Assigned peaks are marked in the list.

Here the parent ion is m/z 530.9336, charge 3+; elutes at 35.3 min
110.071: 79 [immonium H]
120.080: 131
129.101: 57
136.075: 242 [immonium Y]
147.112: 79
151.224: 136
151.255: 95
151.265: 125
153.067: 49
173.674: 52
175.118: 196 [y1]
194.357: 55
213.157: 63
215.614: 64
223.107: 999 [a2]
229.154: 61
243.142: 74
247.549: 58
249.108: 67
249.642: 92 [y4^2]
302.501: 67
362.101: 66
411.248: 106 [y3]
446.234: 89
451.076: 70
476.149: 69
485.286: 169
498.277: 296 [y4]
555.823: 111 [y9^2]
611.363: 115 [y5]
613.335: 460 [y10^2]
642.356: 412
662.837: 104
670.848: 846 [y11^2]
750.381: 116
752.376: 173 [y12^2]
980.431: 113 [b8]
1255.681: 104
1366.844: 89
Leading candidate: SYDDRLETLSHVR
Match confidence: secure
Modifications: none; Elemental formula: C67H107N21O24; Precursor mass error: -0.5 ppm; Explained intensity: 60%; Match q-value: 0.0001; Neutral mass: 1589.779 Da

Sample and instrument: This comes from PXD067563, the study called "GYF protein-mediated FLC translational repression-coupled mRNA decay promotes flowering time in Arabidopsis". organism=Arabidopsis thaliana. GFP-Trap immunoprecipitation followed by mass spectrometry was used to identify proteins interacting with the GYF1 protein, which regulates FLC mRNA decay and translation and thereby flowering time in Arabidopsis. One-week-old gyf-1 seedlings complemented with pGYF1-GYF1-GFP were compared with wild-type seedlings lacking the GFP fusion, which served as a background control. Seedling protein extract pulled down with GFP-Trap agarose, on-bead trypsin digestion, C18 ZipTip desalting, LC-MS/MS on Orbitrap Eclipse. Sample details: material: seedlings; time: 1 week old; genotype: wild type; treatment: GFP-Trap pull-down; extract: GFP-Trap immunoprecipitate, on-bead digest. Digestion: trypsin. Precursors were fragmented using HCD; instrument: Orbitrap Eclipse.